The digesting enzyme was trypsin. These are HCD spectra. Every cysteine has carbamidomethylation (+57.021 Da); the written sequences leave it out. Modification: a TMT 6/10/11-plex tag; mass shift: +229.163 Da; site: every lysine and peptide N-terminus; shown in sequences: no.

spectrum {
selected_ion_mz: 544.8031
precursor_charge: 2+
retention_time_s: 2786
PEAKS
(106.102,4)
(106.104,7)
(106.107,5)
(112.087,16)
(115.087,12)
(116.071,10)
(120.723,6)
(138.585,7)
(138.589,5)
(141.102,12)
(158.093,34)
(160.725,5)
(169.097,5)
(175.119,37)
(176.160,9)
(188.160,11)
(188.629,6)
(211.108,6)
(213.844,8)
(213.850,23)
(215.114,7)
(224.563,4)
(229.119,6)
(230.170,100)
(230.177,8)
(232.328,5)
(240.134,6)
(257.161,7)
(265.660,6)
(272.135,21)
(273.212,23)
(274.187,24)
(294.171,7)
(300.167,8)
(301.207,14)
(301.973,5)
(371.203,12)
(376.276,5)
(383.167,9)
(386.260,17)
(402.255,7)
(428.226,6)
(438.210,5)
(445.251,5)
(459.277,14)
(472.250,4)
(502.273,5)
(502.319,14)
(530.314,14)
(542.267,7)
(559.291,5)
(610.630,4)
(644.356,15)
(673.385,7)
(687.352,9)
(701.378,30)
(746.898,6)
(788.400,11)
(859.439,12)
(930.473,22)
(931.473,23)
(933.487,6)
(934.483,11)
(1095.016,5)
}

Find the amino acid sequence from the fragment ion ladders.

From precursor m/z 544.8031 and charge 2+, the neutral mass comes to 1087.592 Da.

y series from the C-terminal end, starting value H2O + H+ (19.018):
y1 175.119: +156.101 = R
y 445.251: +270.132 = a gap that may be N + R (this step gives no order)
y 502.273: +57.022 = G
y 559.291: +57.018 = G
y 687.352: +128.061 = a gap that may be Q, or A + G (this step gives no order)
y 788.400: +101.048 = T
The last y ion falls 300.20 short of MH+, which corresponds to A with the terminal +229.16

b series, reading in from the N-terminus, initial value a proton (1.007):
b1 301.207: +300.200 = A with the terminal +229.16
b2 402.255: +101.048 = T
b3 459.277: +57.022 = G
b4 530.314: +71.037 = A
b 644.356: +114.042 = tentatively N, or G + G
b 701.378: +57.022 = G

Given the precursor mass, the b ion at 701.378 and the y ion at 175.119 break bonds that are 213.11 apart: a gap that may be G + R, or N + V (this step gives no order)

That gives ATGAGGG(213.11 Da)R; these steps do not settle the rest.

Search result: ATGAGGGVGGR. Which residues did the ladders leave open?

VGG accounts for the 213.11 gap (calc. 213.111).
Its calculated mass is 1087.594 Da, and the precursor gives 1087.592.

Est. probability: 0.99
Peaks accounted for: 112.087 = R-NH3 immonium, 158.093 = y1-NH3, 175.119 = y1, 215.114 = y2-NH3, 230.170 = whole tag, 272.135 = y3-NH3, 273.212 = a1, 301.207 = b1, 371.203 = y4-NH3, 402.255 = b2, 428.226 = y5-NH3, 445.251 = y5, 459.277 = b3, 502.273 = y6, 502.319 = a4, 530.314 = b4, 542.267 = y7-NH3, 559.291 = y7, 644.356 = b6, 673.385 = a7, 687.352 = y9, 701.378 = b7, 788.400 = y10